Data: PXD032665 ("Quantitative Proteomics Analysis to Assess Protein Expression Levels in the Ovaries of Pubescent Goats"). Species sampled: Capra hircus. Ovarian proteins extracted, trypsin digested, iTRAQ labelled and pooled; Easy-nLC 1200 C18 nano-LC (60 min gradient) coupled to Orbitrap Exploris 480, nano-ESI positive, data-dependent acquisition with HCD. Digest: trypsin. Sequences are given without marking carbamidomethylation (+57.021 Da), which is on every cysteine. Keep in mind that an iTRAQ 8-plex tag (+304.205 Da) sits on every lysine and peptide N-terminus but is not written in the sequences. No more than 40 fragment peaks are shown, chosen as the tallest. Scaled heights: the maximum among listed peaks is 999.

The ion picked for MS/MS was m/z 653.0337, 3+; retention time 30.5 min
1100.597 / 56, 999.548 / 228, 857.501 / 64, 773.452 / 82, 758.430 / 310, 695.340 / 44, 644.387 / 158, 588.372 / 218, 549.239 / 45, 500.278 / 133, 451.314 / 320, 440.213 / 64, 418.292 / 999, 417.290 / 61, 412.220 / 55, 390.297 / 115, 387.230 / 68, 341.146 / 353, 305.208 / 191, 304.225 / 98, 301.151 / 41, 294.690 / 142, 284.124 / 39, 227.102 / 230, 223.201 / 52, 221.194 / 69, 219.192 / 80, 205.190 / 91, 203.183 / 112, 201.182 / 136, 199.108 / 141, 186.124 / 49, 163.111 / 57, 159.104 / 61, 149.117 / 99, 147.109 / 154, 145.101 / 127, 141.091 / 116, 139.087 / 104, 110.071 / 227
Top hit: LPENVTPEGQHK (0.99)
Mods: only the fixed ones | Theoretical neutral mass: 1956.0890 Da | Precursor error: -5.0 ppm | Matched intensity: 70% | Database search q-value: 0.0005 | Termini: one end was not made by the enzyme | Order not fixed by the main ion series: P2-E3, P7-E8, G9-Q10
Fragment matches: {"Imm-H": 110.071, "int TP": 199.108, "int PE": 227.102, "int PEG": 284.124, "y2(2+)": 294.690, "int PEN": 341.146, "y4(2+)": 387.230, "a1": 390.297, "int NVTP": 412.220, "b1": 418.292, "int PENV": 440.213, "y1": 451.314, "y6(2+)": 500.278, "int PEGQH": 549.239, "y2": 588.372, "b3": 644.387, "b4": 758.430, "y4": 773.452, "b5": 857.501, "y6": 999.548, "y7": 1100.597}